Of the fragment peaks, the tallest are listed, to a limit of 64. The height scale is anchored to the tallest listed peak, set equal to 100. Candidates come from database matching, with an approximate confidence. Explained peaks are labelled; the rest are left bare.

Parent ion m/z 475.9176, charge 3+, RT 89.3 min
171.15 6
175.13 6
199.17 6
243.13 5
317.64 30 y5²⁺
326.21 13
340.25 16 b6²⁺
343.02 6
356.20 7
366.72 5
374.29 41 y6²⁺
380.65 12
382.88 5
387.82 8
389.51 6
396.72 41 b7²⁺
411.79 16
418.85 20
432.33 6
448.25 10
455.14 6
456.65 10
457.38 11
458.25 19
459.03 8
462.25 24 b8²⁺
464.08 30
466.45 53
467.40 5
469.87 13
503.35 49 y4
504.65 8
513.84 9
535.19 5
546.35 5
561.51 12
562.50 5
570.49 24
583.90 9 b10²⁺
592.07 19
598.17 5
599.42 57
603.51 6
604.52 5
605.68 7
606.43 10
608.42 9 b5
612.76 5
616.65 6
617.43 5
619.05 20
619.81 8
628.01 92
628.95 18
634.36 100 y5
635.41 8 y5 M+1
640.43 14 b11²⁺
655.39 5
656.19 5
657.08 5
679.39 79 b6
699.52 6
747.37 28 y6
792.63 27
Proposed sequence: LHIDEALMNELK (almost certain, 99%)
Mods: none | Elemental formula: C62H104N16O20S | Mass error: -1.7 ppm | Cleavages seen: 6 of 11 | Species: Staphylococcus aureus | Observed mass: 1424.731 Da | Order not fixed by the main ion series: L1-E5, N9-E10

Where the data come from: Sampled organism(s): Staphylococcus aureus subsp. aureus str. Newman. The sample: strain: Newman; material: cells; medium: chemically defined medium without methionine; treatment: methionine addition after methionine deprivation; dose: 10 mM methionine; time: 240 min after methionine addition; method: Orbitrap Elite, label-free. Proteolysis was carried out with trypsin. Fragmentation used: CID. MS2 resolution: low (0.5 m/z tolerance).